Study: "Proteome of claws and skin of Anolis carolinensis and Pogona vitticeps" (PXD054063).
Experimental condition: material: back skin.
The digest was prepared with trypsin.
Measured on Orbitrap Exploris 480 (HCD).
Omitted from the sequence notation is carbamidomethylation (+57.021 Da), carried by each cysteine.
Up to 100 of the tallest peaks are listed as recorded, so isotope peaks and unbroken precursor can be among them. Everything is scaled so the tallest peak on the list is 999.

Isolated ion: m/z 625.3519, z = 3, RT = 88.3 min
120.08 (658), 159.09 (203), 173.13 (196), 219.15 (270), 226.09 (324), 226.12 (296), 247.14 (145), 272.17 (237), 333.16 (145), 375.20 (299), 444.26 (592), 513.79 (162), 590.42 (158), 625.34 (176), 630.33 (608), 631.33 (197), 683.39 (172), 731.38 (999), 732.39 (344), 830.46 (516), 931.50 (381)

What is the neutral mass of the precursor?
Result 1873.034 Da; calc: (m/z − 1.00728) × 3.

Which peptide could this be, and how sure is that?
FVQVAPTSLTVTWTAPR
P(correct): 90%
Also possible: none

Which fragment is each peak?
m/z 120.08: immonium F
m/z 159.09: immonium W
m/z 219.15: a2+
m/z 247.14: b2+
m/z 272.17: y2+
m/z 375.20: b3+
m/z 444.26: y4+
m/z 513.79: y9-H2O++
m/z 630.33: y5+
m/z 631.33: y5+ M+1
m/z 731.38: y6+
m/z 732.39: y6+ M+1
m/z 931.50: y8+

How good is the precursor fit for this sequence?
Using the theoretical m/z of 625.3439, one obtains an error of +12.8 ppm.